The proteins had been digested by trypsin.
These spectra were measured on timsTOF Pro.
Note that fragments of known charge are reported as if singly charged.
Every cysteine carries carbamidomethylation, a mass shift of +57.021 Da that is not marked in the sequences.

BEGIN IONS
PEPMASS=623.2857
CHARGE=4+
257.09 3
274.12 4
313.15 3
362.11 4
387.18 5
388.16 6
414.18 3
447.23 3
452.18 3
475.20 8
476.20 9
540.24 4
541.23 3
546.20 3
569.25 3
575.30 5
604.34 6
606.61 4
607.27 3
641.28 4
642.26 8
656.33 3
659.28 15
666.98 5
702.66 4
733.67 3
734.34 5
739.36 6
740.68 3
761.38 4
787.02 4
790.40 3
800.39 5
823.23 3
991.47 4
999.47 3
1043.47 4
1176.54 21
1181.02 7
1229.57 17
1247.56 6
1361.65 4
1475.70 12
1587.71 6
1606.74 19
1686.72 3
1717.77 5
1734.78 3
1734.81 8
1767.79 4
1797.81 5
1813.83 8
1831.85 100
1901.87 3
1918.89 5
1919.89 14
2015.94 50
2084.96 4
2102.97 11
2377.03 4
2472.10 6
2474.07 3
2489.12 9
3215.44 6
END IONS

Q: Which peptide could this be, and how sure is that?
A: LCNSPSPQMNGKPCEGEARETK
Confidence: near certain

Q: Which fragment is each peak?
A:
y5	604.34
y7 +GE	790.40
y9^2 +CE	540.24
y10 +P	1176.54
y12 +GK	1361.65
y13 +N	1475.70
y14 +M	1606.74
y15 +Q	1734.78
y16 +P	1831.85
y17 +S	1918.89
y18 +P	2015.94
y19 +S	2102.97
y21 +CN	2377.03
b2 +LC	274.12
b3 +N	388.16
b4 +S	475.20
b6 +PS	659.28
y15-NH3	1717.77
y16-H2O	1813.83
y17-NH3	1901.87
y18-H2O^2	999.47
y19-H2O	2084.96
y19-NH3^2	1043.47
b6-H2O	641.28
b6-NH3	642.26
int SPQ	313.15
int CNS	362.11

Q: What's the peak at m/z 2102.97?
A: The peak at m/z 2102.97 comes from y19, that is, the last 19 residues (SPSPQMNGKPCEGEARETK), charge 1+.

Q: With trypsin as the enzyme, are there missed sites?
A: The missed-cleavage count is 1, with no cut after R19.

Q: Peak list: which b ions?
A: b2, b3, b4 and b6.